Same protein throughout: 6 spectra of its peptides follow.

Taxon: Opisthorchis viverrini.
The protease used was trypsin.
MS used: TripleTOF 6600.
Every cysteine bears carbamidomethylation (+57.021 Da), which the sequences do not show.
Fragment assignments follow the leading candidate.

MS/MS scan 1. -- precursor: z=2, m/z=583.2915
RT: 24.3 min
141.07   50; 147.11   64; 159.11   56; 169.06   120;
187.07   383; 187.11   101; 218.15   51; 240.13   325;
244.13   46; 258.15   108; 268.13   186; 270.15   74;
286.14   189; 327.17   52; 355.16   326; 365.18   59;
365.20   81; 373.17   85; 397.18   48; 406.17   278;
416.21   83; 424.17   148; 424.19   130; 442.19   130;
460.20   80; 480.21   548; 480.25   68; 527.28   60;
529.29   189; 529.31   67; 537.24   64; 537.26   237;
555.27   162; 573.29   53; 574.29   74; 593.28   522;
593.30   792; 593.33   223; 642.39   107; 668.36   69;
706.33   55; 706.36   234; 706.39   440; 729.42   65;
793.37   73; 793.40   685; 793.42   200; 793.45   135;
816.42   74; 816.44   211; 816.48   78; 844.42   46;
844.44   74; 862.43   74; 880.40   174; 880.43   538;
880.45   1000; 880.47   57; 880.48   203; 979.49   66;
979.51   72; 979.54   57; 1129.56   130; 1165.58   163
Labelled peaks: 147.11 (y1+), 218.15 (y2+), 480.21 (y4+), 593.30 (y5+), 706.39 (y6+), 793.40 (y7+), 880.45 (y8+), 979.51 (y9+), 187.07 (b2+), 286.14 (b3+), 373.17 (b4+), 460.20 (b5+), 573.29 (b6+), 416.21 (y4-CH4SO+), 816.44 (y8-CH4SO+), 862.43 (y8-H2O+), 169.06 (b2-H2O+), 268.13 (b3-H2O+), 355.16 (b4-H2O+), 442.19 (b5-H2O+), 555.27 (b6-H2O+), 668.36 (b7-H2O+), 258.15 (a3+), 574.29 (prec-H2O++), 1165.58 (prec+), 187.11 (int. VS)
Leading candidate: EGVSSILDM[Oxidation]AK, probability 0.99

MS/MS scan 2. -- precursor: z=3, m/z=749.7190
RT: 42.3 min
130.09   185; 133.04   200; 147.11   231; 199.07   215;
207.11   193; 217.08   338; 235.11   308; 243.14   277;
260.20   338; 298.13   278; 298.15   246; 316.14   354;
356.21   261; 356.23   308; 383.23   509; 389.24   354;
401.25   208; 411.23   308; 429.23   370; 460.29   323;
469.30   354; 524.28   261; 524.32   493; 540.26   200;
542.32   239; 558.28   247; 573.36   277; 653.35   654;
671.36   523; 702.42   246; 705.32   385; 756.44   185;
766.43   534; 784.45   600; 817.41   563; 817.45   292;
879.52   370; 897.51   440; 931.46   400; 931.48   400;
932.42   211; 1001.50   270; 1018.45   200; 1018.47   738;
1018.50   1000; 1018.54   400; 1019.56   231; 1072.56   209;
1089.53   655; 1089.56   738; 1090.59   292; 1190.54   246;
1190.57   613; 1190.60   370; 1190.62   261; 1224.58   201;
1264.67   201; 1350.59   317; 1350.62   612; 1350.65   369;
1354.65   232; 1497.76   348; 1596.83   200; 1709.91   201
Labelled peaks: 260.20 (y2+), 389.24 (y3+), 573.36 (y5+), 931.48 (y8+), 1018.50 (y9+), 1089.53 (y10+), 1190.60 (y11+), 1350.62 (y12+), 217.08 (b2+), 316.14 (b3+), 429.23 (b4+), 542.32 (b5+), 671.36 (b6+), 784.45 (b7+), 199.07 (b2-H2O+), 411.23 (b4-H2O+), 524.32 (b5-H2O+), 653.35 (b6-H2O+), 766.43 (b7-H2O+), 879.52 (b8-H2O+), 469.30 (int. IIEI), 133.04 (Imm-C(cam))
Leading candidate: ESVIIEILCTASNDEIAEIK, probability 0.99

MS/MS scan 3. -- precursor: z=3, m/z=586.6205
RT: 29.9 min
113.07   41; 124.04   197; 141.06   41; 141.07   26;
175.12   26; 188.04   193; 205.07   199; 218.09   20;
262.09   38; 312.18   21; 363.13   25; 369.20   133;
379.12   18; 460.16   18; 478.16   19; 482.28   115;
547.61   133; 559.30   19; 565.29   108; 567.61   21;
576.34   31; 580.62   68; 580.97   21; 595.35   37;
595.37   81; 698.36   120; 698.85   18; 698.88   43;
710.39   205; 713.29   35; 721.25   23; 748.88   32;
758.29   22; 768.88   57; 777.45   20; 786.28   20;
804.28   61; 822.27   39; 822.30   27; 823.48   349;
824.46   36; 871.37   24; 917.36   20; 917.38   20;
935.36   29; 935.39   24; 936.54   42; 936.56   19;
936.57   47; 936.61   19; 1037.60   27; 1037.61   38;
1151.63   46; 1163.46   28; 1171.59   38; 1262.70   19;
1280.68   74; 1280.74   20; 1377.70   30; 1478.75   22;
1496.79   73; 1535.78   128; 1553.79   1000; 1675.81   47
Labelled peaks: 175.12 (y1+), 312.18 (y2+), 369.20 (y3+), 482.28 (y4+), 595.37 (y5+), 710.39 (y6+), 823.48 (y7+), 936.56 (y8+), 1037.61 (y9+), 1151.63 (y10+), 576.34 (y10++), 1280.68 (y11+), 698.36 (y12++), 1496.79 (y13+), 748.88 (y13++), 1553.79 (y14+), 205.07 (b2+), 262.09 (b3+), 363.13 (b4+), 478.16 (b5+), 721.25 (b7+), 822.30 (b8+), 935.36 (b9+), 1262.70 (y11-H2O+), 1377.70 (y12-H2O+), 1478.75 (y13-H2O+), 1535.78 (y14-H2O+), 768.88 (y14-NH3++), 141.06 (b2-CH4SO+), 460.16 (b5-H2O+), 804.28 (b8-H2O+), 917.36 (b9-H2O+), 565.29 (prec-CH4SO+++), 580.62 (prec-H2O+++)
Leading candidate: GM[Oxidation]GTDENTIIDILGHR, probability 0.99

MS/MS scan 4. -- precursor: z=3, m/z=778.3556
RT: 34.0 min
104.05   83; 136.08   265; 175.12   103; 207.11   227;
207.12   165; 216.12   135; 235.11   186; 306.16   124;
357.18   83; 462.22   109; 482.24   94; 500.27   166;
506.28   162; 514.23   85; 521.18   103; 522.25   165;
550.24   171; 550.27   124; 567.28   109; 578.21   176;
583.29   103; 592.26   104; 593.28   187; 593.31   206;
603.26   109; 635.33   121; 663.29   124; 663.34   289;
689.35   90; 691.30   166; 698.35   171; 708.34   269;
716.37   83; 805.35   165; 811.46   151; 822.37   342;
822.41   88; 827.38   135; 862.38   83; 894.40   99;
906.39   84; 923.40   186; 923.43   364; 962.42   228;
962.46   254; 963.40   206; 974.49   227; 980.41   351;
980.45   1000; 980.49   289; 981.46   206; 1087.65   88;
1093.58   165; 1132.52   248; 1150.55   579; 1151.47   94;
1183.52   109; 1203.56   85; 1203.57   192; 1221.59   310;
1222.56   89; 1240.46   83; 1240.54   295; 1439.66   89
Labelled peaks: 175.12 (y1+), 306.16 (y2+), 506.28 (y4+), 593.31 (y5+), 708.34 (y6+), 822.37 (y7+), 923.43 (y8+), 462.22 (y8++), 980.45 (y9+), 1150.55 (y11+), 1221.59 (y12+), 1439.66 (y14+), 235.11 (b2+), 663.34 (b6+), 894.40 (b8+), 1183.52 (b11+), 1240.54 (b12+), 691.30 (y6-NH3+), 805.35 (y7-NH3+), 906.39 (y8-NH3+), 962.42 (y9-H2O+), 963.40 (y9-NH3+), 567.28 (y11-NH3++), 1203.57 (y12-H2O+), 716.37 (b7-H2O+), 104.05 (Imm-M), 136.08 (Imm-Y)
Leading candidate: AYSDLLACSMAGLGTNDSSLMR, probability 0.99

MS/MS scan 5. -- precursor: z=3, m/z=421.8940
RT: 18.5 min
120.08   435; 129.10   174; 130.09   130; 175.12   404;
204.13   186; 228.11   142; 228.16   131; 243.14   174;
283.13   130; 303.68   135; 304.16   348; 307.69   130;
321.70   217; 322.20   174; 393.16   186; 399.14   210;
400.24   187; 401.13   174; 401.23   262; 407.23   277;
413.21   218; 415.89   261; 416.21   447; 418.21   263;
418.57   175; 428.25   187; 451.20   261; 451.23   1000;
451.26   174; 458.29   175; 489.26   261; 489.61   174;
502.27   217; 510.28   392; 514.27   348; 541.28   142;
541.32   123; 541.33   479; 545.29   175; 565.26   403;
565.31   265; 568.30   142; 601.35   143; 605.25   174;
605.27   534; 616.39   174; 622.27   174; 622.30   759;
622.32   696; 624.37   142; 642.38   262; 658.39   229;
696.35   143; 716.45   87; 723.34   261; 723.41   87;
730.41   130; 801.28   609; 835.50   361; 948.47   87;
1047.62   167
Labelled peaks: 175.12 (y1+), 304.16 (y2+), 451.23 (y3+), 283.13 (y4++), 622.30 (y5+), 723.34 (y6+), 428.25 (b4+), 541.33 (b5+), 642.38 (b6+), 321.70 (b6++), 407.23 (b8++), 545.29 (b10++), 605.27 (y5-NH3+), 624.37 (b6-H2O+), 415.89 (prec-H2O+++), 416.21 (prec-NH3+++), 120.08 (Imm-F)
Leading candidate: LKGELTGNFER, probability 0.99

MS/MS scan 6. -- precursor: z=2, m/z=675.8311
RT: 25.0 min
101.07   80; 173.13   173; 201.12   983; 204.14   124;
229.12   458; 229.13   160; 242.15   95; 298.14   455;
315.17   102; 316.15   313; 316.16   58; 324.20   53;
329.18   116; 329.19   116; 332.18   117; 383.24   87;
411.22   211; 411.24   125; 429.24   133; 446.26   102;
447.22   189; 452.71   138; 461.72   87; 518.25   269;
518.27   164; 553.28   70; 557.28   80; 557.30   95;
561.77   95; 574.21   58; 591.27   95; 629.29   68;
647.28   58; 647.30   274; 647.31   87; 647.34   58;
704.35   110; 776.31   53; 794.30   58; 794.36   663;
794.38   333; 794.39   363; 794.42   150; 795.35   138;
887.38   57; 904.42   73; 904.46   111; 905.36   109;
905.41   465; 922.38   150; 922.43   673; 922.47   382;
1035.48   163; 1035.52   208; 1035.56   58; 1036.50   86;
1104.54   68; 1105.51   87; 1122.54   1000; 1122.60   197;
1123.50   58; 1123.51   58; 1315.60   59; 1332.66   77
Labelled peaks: 447.22 (y4+), 518.25 (y5+), 647.30 (y6+), 794.36 (y7+), 922.43 (y8+), 461.72 (y8++), 1035.52 (y9+), 518.27 (y9++), 1122.54 (y10+), 561.77 (y10++), 229.12 (b2+), 316.15 (b3+), 429.24 (b4+), 557.30 (b5+), 704.35 (b6+), 315.17 (y3-NH3+), 629.29 (y6-H2O+), 904.42 (y8-H2O+), 905.41 (y8-NH3+), 452.71 (y8-H2O++), 1104.54 (y10-H2O+), 1105.51 (y10-NH3+), 298.14 (b3-H2O+), 411.22 (b4-H2O+), 201.12 (a2+), 242.15 (int. LQ)
Leading candidate: DISLQFEADQGK, probability 0.99

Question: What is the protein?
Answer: Annexin (T265_08893, A0A074Z7L5).

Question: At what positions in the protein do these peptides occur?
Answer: GMGTDENTIIDILGHR (40-55), LKGELTGNFER (79-89), ESVIIEILCTASNDEIAEIK (117-136), EGVSSILDMAK (196-206), AYSDLLACSMAGLGTNDSSLMR (285-306), DISLQFEADQGK (318-329).

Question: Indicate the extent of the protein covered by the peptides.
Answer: covered=92; length=354 residues; coverage=26%